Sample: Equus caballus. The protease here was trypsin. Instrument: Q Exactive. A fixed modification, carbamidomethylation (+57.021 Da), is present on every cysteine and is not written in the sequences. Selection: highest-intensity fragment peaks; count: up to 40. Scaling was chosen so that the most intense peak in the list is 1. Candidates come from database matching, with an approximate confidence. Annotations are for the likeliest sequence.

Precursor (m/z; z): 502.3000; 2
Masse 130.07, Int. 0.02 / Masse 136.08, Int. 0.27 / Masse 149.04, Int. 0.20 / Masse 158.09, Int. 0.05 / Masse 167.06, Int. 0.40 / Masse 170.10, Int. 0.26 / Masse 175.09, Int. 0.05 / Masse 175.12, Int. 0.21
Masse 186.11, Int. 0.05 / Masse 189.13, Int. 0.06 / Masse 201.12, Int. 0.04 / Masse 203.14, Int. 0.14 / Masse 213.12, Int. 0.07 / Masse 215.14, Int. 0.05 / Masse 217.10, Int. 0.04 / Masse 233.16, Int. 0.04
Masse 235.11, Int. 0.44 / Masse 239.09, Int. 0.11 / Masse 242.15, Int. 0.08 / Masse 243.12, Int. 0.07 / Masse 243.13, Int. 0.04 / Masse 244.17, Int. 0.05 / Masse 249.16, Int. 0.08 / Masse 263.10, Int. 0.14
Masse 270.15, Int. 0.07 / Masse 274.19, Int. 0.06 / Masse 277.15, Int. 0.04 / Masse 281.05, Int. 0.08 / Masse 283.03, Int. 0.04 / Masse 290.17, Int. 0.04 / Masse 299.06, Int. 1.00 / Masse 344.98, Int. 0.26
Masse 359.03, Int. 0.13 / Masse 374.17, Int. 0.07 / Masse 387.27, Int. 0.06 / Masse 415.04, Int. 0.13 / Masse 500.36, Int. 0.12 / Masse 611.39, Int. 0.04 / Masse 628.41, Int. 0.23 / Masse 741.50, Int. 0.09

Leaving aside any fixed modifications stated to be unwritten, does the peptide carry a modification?
No, none to report.

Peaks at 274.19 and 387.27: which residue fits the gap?
The distance between the peaks is 113.08, which fits the residue mass of leucine or isoleucine (L/I), 113.08.

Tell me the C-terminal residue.
The residue is arginine (R).

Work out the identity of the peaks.
y1 +R = 175.12, y2 +V = 274.19, y3 +L = 387.27, y4 +L = 500.36, y5 +Q = 628.41, y6 +I = 741.50, b2 +DF = 263.10, y1-NH3 = 158.09, y5-NH3 = 611.39, a2 = 235.11

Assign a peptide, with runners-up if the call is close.
* DFIQLLVR, high

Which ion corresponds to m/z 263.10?
That's b2 at m/z 263.10, in other words the first 2 residues (DF), charge 1+.

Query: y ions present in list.
y1, y2, y3, y4, y5 and y6.

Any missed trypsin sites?
Missed sites: 0.